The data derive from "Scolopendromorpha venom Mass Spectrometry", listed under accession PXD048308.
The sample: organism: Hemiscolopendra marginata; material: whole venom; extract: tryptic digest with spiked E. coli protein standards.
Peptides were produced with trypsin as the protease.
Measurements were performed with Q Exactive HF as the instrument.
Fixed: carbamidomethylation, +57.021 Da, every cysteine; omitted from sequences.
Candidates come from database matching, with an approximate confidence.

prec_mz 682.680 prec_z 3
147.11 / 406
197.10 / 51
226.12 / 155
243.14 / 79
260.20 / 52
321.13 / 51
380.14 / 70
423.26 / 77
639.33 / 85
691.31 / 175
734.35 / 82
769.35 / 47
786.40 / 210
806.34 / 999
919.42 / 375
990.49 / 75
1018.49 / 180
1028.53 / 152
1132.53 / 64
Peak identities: [(147.11, "y1 +K"), (260.20, "y2 +L"), (423.26, "y3 +Y"), (639.33, "y5 +TD"), (786.40, "y6 +F"), (1028.53, "y8 +NK"), (691.31, "b6"), (806.34, "b7 +D"), (919.42, "b8 +I"), (1018.49, "b9 +V"), (1132.53, "b10 +N"), (197.10, "b2-NH3"), (990.49, "a9"), (243.14, "NK internal"), (380.14, "TDY internal")]
Suggested sequence: GRQFSDDIVNKFTDYLK, 99%
Modifications: none
Molecular formula: C92H140N24O29
Calculated mass: 2045.0218 Da
Matched intensity: 90%
Protein match: Venom protein (A0A646QEM9)
Order not fixed by the main ion series: G1-D6, T13-D14